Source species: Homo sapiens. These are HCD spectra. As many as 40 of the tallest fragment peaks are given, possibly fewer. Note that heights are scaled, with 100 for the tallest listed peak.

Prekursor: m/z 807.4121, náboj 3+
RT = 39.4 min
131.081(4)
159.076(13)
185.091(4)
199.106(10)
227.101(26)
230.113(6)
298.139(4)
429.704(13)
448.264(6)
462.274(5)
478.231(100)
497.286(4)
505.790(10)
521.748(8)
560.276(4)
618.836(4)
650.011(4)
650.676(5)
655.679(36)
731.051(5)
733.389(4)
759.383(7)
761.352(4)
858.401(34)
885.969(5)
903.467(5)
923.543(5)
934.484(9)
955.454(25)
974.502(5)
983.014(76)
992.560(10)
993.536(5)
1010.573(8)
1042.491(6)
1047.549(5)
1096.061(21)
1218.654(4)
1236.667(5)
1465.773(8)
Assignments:
- y6, 560.276
- y9, 761.352
- y10, 858.401
- y10^2+, 429.704
- y11, 955.454
- y11^2+, 478.231
- y12, 1042.491
- y12^2+, 521.748
- y17^2+, 759.383
- y19^2+, 885.969
- y20^2+, 934.484
- y21^2+, 983.014
- y23^2+, 1096.061
- b2, 159.076
- b3, 230.113
- b9, 903.467
- b15, 1465.773
- b15^2+, 733.389
- y21-NH3^2+, 974.502
- a2, 131.081
- int. SP, 185.091
- int. PE-CO, 199.106
- int. PE, 227.101
- int. APE, 298.139
- int. PPPR, 448.264
Peptide: SAAPEPPPRPPPALSPPGSGPGSGSR
Certainty: 0.90
Modified residues: none
Formula: C105H166N32O34
Monoisotopic mass: 2419.2244 Da
Mass error: -4.1 ppm
Backbone bonds with an ion: 11 of 25
Protein match: Tetratricopeptide repeat protein 9B (TTC9B, Q8N6N2)
Position in protein: 13-38
Taxon: Homo sapiens
Stretches of unproven order: S1-A2, P4-E5, P8-R9, P10-L14, G18-G20, P21-R26